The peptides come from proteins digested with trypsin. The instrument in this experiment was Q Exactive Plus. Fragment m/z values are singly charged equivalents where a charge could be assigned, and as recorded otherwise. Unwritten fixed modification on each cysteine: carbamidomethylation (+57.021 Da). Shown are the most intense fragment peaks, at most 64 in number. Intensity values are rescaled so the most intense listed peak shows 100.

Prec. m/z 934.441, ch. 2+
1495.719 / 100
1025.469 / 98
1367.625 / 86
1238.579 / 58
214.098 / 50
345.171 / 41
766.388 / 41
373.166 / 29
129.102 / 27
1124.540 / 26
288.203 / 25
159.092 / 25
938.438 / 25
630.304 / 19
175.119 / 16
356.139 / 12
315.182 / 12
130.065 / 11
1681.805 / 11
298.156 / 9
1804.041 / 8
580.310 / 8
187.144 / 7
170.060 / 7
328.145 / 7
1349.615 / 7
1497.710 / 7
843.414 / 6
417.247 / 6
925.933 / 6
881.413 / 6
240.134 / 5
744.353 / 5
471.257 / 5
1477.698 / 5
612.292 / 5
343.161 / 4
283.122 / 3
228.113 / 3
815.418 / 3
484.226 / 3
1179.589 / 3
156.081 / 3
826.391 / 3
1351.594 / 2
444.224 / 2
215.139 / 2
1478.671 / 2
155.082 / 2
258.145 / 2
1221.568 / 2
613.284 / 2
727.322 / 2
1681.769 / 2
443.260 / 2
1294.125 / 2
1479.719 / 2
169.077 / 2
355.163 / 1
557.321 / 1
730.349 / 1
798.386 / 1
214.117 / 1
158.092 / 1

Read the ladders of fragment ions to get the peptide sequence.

The precursor has m/z 934.441 and charge 2+, which gives a neutral mass of 1866.867 Da.

y-ion ladder, read starting at the C-terminus, from H2O plus a proton (19.018):
y1 175.119: +156.101 = R
y2 288.203: +113.084 = L/I
y3 417.247: +129.044 = E
y4 580.310: +163.063 = Y
y5 766.388: +186.078 = W
y6 881.413: +115.025 = D
y7 938.438: +57.025 = G
y8 1025.469: +87.031 = S
y9 1124.540: +99.071 = V
y10 1238.579: +114.039 = N
y11 1367.625: +129.046 = E
y12 1495.719: +128.094 = K
y13 1681.805: +186.086 = W
From the final y ion to the whole peptide (MH+): 186.07 = W

The b series is read from the N-terminus and starts from a proton (1.007):
b2 373.166: +372.159 = a gap consistent with W + W
b4 630.304: +257.138 = a gap (could be E + K, or R + T, in either order)
b5 744.353: +114.049 = N
b6 843.414: +99.061 = V

matched_peptide = WWKENVSGDWYELR; calculated_mass = 1866.869 Da. The mass differences alone cannot distinguish L from I.

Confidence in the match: confident, 99%
Interpreted peaks: 1495.719 y12+, 1025.469 y8+, 1367.625 y11+, 1238.579 y10+, 345.171 a2+, 766.388 y5+, 373.166 b2+, 1124.540 y9+, 288.203 y2+, 159.092 Imm-W, 938.438 y7+, 630.304 b4+, 175.119 y1+, 315.182 internal WK, 1681.805 y13+, 580.310 y4+, 1349.615 y11-H2O+, 843.414 b6+, 417.247 y3+, 925.933 precursor-NH3++, 881.413 y6+, 240.134 internal KE-H2O, 744.353 b5+, 471.257 internal KENV, 1477.698 y12-H2O+, 612.292 b4-H2O+, 343.161 internal ENV, 815.418 a6+, 826.391 b6-NH3+, 444.224 internal WKE, 258.145 internal KE, 613.284 b4-NH3+, 727.322 b5-NH3+, 214.117 internal NV, 158.092 y1-NH3+